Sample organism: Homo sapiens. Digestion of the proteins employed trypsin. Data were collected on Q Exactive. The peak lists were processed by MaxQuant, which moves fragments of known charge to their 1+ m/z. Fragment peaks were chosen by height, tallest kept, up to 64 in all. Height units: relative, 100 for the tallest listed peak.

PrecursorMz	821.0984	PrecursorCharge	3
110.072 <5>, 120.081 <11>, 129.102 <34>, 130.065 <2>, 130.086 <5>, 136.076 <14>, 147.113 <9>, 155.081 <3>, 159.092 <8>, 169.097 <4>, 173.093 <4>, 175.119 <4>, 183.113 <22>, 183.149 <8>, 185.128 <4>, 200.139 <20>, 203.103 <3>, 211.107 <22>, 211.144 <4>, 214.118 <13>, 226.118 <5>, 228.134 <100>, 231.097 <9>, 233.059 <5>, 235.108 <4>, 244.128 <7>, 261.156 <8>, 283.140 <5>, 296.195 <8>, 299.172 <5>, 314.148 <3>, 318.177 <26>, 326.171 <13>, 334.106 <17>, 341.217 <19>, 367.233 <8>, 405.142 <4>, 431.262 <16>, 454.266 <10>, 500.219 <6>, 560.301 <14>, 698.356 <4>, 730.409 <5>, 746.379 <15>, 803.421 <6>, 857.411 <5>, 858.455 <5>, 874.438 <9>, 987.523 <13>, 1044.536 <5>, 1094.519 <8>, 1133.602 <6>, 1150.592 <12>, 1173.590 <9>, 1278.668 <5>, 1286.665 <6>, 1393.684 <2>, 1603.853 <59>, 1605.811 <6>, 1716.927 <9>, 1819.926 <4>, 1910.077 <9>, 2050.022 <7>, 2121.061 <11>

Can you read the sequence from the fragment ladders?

For precursor m/z 821.0984 and charge 3+: neutral mass 2460.273 Da.

In the y series, reading runs from the C-terminus and begins at water plus a proton (19.018):
y1 147.113: +128.095 = K
y2 261.156: +114.043 = N
y3 318.177: +57.021 = G
y4 431.262: +113.085 = L/I
y5 560.301: +129.039 = E
y6 746.379: +186.078 = W
y7 874.438: +128.059 = Q
y8 987.523: +113.085 = L/I
y9 1150.592: +163.069 = Y
y10 1278.668: +128.076 = K
y? 1716.927: +438.259 = unidentified residues
y? 1819.926: +102.999 = C
y? 2050.022: +230.096 = a gap (could be E + T, or M + V, in either order)
y? 2121.061: +71.039 = A
Intact peptide (MH+) less the final y ion: 340.22 = unidentified residues

b ladder (N-terminus first), start = proton (1.007):
b2 228.134: +227.127 = a gap (could be A + R, or L/I + N, or Q + V, in either order)
b3 341.217: +113.083 = L/I

Reading, N- to C-terminus: <gap 227.127>LA<gap 230.096>C<gap 438.259>KYLQWELGNK (unresolved stretches are given as masses). L = Leu or Ile.

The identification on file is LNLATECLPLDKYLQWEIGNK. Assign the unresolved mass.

227.127: LN, 227.127 by calculation
230.096: TE, 230.090 by calculation
438.259: LPLD, 438.248 by calculation
The peptide's calculated mass is 2460.272 Da.

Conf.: firm, 99%
Assignments:
- 228.134: b2
- 1603.853: y13
- 129.102: y1-H2O
- 318.177: y3
- 211.107: b2-NH3
- 200.139: a2
- 341.217: b3
- 334.106: internal-TEC
- 431.262: y4
- 746.379: y6
- 560.301: y5
- 136.076: imm Y
- 987.523: y8
- 326.171: internal-PLD
- 1150.592: y9
- 2121.061: y18
- 454.266: internal-PLDK
- 1716.927: y14
- 147.113: y1
- 231.097: internal-TE
- 874.438: y7
- 261.156: y2
- 159.092: imm W
- 183.149: internal-LP-CO
- 2050.022: y17
- 244.128: y2-NH3
- 857.411: y7-NH3
- 233.059: internal-EC
- 299.172: internal-NLA
- 130.086: y1-NH3
- 1278.668: y10
- 730.409: internal-PLDKYL
- 173.093: internal-AT
- 211.144: internal-LP
- 405.142: internal-ATEC
- 185.128: internal-LA
- 1819.926: y15
- 155.081: internal-AT-H2O
- 203.103: internal-TE-CO